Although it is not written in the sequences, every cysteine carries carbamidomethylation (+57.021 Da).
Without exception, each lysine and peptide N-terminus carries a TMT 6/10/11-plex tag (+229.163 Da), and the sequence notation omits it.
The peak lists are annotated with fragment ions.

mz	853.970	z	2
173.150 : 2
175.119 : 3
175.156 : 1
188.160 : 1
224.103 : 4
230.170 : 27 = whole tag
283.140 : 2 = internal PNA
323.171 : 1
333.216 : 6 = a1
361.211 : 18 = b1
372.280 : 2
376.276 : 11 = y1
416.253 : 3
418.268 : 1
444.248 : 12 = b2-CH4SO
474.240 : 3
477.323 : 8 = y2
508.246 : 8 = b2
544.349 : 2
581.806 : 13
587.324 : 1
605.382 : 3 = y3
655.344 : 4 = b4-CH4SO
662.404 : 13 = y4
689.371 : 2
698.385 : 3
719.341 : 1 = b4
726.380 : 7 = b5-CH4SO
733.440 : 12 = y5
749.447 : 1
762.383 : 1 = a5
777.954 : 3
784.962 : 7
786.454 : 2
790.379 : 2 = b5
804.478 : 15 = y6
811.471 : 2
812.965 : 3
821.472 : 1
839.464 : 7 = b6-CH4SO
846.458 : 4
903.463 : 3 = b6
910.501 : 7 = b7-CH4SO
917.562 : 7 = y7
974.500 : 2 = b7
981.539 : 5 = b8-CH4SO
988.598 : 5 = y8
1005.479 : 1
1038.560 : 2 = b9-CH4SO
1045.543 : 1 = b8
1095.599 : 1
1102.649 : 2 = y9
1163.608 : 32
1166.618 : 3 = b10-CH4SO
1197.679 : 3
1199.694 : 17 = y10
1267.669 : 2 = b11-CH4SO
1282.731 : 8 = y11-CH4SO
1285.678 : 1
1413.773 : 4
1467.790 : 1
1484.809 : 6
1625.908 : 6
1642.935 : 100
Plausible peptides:
1. MM(+15.99)PNALAAGQTK | secure
Modifications: oxidation on M2 | Elemental formula: C67[13C]8H129N17[15N]2O21S2 | Share of listed intensity explained: 50% | Backbone bonds with an ion: 11 of 11 | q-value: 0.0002

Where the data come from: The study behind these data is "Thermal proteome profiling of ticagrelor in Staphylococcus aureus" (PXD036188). Origin (species): Staphylococcus aureus. The proteins had been digested by trypsin. Which instrument? Q Exactive.